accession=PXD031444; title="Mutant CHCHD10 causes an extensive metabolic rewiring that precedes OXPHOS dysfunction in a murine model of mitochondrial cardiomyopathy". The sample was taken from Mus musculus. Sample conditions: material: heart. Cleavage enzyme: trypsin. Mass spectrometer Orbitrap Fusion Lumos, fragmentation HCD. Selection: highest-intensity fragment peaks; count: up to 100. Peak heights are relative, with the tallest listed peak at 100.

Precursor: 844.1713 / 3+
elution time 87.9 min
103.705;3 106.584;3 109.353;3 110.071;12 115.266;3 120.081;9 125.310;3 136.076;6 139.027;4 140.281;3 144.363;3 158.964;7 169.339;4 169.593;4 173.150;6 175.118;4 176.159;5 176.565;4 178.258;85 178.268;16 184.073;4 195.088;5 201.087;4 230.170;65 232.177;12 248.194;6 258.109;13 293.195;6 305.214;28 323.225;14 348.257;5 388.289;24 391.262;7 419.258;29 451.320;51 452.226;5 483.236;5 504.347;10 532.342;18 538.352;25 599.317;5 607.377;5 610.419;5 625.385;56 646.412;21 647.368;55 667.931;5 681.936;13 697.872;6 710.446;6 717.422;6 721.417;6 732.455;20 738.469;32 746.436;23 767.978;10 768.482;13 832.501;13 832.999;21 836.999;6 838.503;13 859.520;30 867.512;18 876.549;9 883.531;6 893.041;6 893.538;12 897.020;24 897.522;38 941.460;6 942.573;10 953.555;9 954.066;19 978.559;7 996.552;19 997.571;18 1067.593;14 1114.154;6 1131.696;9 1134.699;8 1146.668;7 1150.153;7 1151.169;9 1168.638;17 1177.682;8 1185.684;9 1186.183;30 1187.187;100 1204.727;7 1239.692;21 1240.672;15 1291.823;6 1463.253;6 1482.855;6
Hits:
1) [+304.2071]-NIDVLK[+304.2071]ATAEEISSK[+304.2071], 99%
PTMs: a TMTpro tag on the N-terminus, a TMTpro tag on K6 and a TMTpro tag on K15 | Formula: C93[13C]21H195N21[15N]6O35 | Calculated monoisotopic mass: 2529.4836 Da | Precursor mass error: +3.4 ppm | Cleavages seen: 14 of 14 | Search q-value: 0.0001 | Species: Mus musculus | Neutral mass: 2529.492 Da
Interpreted peaks:
ion	m/z
y3	625.385
b3	647.368
y1	451.320
b11^2+ isotope	897.522
y4	738.469
b5	859.520
b1	419.258
tag ion	305.214
y2	538.352
b11^2+	897.020
b4	746.436
b10^2+ isotope	832.999
b6^2+	646.412
b8^2+	732.455
y6	996.552
b2	532.342
y5	867.512
y8	1168.638
y7	1067.593
b10^2+	832.501
b9^2+ isotope	768.482
b7^2+	681.936
y11^2+ isotope	893.538
b9^2+	767.978
a2	504.347
y12^2+	942.573
b12^2+	953.555
a1	391.262
y11^2+	893.041
b6	1291.823
y3-18	607.377
internal AE	201.087